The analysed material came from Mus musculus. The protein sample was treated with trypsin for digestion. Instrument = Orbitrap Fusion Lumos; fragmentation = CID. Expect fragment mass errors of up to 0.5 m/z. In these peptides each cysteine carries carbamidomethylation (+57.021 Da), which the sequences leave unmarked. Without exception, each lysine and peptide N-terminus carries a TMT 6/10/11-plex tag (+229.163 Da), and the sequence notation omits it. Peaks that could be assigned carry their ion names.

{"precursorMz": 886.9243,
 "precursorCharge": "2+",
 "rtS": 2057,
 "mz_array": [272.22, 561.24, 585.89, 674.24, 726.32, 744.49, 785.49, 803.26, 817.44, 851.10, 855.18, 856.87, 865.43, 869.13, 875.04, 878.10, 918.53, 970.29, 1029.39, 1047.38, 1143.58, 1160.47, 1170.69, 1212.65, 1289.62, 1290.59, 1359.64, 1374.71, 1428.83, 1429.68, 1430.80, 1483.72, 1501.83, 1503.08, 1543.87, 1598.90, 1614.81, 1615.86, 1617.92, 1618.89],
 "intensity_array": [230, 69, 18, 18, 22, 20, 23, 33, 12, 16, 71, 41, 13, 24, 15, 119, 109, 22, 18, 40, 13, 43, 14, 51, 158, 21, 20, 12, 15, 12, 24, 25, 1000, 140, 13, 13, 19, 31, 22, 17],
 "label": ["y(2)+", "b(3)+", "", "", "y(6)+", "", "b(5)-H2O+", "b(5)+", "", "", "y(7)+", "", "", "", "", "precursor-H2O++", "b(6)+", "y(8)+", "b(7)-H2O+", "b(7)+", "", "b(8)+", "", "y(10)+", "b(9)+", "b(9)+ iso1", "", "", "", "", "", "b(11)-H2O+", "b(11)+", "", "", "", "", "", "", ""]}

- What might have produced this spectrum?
  DTDLEDELEPDPR - high, 99%

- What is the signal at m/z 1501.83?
  That peak, m/z 1501.83, is b(11)+: the first 11 residues (DTDLEDELEPD), charge 1+.